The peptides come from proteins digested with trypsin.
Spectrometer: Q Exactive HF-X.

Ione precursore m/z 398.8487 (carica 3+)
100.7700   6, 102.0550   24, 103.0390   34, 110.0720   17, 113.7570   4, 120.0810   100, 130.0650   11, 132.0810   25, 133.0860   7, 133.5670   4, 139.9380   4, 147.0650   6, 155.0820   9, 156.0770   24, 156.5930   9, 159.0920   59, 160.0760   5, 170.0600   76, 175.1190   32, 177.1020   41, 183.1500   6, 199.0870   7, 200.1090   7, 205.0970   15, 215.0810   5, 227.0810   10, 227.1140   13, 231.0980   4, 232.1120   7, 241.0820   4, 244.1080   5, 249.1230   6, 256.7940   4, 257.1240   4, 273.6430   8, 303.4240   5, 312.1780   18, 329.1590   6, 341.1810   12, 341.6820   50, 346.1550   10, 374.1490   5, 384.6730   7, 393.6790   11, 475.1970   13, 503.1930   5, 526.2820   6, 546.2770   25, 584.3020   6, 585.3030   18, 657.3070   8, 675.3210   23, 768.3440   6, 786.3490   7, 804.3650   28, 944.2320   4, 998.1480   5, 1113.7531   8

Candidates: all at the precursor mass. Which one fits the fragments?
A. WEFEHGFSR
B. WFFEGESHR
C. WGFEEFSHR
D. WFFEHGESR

C. For the b and y ions, the match counts are 1 for A, 4 for B, 9 for C and 1 for D.

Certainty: secure, 99%
Peak labels: 175.1190 -> y1 | 312.1780 -> y2 | 156.5930 -> y2^2 | 200.1090 -> y3^2 | 546.2770 -> y4 | 273.6430 -> y4^2 | 675.3210 -> y5 | 804.3650 -> y6 | 244.1080 -> b2 | 657.3070 -> y5-18 | 329.1590 -> y5-18^2 | 786.3490 -> y6-18 | 393.6790 -> y6-18^2 | 177.1020 -> int GF-28 | 205.0970 -> int GF | 102.0550 -> Imm-E | 110.0720 -> Imm-H | 120.0810 -> Imm-F | 159.0920 -> Imm-W